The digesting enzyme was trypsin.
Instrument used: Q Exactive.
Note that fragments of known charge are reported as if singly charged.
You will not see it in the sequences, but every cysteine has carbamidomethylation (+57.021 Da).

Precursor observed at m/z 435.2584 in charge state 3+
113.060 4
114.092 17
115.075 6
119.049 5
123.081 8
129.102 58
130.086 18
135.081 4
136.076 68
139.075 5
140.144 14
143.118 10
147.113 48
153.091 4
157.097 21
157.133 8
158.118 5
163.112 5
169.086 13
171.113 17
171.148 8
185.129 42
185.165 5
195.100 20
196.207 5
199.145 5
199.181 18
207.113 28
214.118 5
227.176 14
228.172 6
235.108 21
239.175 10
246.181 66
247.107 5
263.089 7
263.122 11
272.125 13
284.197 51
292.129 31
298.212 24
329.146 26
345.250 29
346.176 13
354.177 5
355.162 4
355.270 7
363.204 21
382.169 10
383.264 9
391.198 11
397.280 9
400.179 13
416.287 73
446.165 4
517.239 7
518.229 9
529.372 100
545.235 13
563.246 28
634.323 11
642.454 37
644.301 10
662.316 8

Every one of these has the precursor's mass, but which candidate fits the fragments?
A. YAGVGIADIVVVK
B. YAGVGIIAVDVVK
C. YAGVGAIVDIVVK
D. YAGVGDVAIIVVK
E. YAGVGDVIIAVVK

It is E, YAGVGDVIIAVVK. Ion types: b and y; matched: 6 for A, 6 for B, 6 for C, 9 for D and 11 for E.

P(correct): 0.99
Fragment assignments: 147.11: y1 | 246.18: y2 | 345.25: y3 | 416.29: y4 | 529.37: y5 | 642.45: y6 | 235.11: b2 | 292.13: b3 | 391.20: b4 | 563.25: b6 | 662.32: b7 | 129.10: y1-H2O | 130.09: y1-NH3 | 228.17: y2-H2O | 545.24: b6-H2O | 644.30: b7-H2O | 207.11: a2 | 363.20: a4 | 634.32: a7 | 143.12: int. AV-CO | 157.10: int. GV | 157.13: int. IA-CO | 171.11: int. AV | 171.15: int. VV-CO | 185.13: int. IA | 199.15: int. VV | 199.18: int. II-CO | 214.12: int. GVG | 227.18: int. II | 272.13: int. VGD | 284.20: int. IAV | 298.21: int. IIA | 329.15: int. GVGD | 383.26: int. IAVV | 397.28: int. VIIA | 136.08: imm. Y